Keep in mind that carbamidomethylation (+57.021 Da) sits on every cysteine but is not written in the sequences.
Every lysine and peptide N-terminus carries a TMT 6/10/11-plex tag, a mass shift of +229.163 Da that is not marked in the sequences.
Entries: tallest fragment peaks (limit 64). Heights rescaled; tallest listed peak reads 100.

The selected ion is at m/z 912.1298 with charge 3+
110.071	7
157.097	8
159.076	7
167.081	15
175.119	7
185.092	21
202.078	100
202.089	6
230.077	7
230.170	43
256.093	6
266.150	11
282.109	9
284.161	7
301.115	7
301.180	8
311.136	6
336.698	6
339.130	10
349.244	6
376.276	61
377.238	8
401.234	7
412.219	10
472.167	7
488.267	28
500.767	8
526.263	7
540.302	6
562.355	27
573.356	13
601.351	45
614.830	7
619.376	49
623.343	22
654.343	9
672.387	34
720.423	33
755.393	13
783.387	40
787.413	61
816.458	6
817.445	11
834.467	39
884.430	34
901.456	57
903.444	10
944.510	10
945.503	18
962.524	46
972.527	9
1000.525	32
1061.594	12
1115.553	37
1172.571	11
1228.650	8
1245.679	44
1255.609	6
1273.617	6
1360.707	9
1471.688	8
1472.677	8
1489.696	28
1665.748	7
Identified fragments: 230.170 -> whole tag; 266.150 -> int. PSV-H2O; 284.161 -> int. PSV; 301.115 -> int. ADN; 376.276 -> y1; 412.219 -> int. PSVQ; 526.263 -> int. PSVQN; 562.355 -> y2; 614.830 -> y9-NH3(2+); 619.376 -> y3; 623.343 -> y9(2+); 720.423 -> y4; 816.458 -> y5-H2O; 817.445 -> y5-NH3; 834.467 -> y5; 884.430 -> b7-H2O; 944.510 -> y6-H2O; 945.503 -> y6-NH3; 962.524 -> y6; 1061.594 -> y7; 1228.650 -> y9-NH3; 1245.679 -> y9; 1471.688 -> b13-H2O; 1472.677 -> b13-NH3; 1489.696 -> b13
Peptide call: GDSIADNVDGTTNPSVQNTGWK 90%
Modified residues: only the fixed ones | Intensity explained: 45% | Bond coverage: 8 of 21 | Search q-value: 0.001 | From protein: D-glucuronyl C5-epimerase C-terminal domain-containing protein (EU348_16720, A0A411DQT5) | Residues: 301-322 | Measured neutral mass: 2733.368 Da | Residues whose order the peaks leave open: G1-N13, P14-S15

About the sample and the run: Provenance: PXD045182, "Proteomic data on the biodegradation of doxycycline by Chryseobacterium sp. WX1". Organism(s): Chryseobacterium sp. P567. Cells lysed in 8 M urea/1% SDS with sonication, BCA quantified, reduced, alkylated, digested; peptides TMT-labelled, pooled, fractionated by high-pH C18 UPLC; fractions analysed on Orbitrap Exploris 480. Sample conditions: strain: WX1; material: cells; time: 24 h; medium: doxycycline degradation medium. Enzymatic digestion was performed using trypsin. The measurements used Orbitrap Exploris 480 as the mass spectrometer and HCD for fragmentation.